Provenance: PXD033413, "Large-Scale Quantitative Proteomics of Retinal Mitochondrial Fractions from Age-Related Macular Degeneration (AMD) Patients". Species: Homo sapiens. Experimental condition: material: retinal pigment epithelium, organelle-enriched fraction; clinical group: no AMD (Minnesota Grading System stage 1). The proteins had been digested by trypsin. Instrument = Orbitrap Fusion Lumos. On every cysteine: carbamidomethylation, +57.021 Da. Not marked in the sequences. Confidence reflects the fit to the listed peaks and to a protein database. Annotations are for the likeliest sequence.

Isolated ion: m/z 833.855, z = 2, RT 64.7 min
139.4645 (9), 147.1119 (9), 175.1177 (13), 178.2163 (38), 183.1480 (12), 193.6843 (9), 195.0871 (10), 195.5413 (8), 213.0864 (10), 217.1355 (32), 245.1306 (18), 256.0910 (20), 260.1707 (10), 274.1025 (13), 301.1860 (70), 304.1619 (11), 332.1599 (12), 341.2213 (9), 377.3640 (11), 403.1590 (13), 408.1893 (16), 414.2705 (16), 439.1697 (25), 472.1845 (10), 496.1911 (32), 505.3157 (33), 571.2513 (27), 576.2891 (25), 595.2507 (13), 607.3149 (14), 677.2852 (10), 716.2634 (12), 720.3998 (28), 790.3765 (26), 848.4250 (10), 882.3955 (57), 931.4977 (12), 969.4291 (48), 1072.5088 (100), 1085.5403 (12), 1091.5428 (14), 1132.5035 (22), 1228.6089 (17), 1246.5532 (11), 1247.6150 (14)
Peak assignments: 147.11 (y1+) | 408.19 (y3+) | 571.25 (y4+) | 882.40 (y7+) | 969.43 (y8+) | 1132.50 (y9+) | 274.10 (b3+) | 256.09 (b3-H2O+) | 403.16 (b4-H2O+)
Rank 1: DGTFNYSPDVYCTK
Confidence: 0.99
Elemental formula: C73H103N17O26S; Calculated monoisotopic mass: 1665.6981 Da; Matched intensity: 24%; Bonds covered: 7 of 13; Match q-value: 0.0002; Measured neutral mass: 1665.695 Da; Order not fixed by the main ion series: D1-T3, F4-N5, P8-V10, C12-T13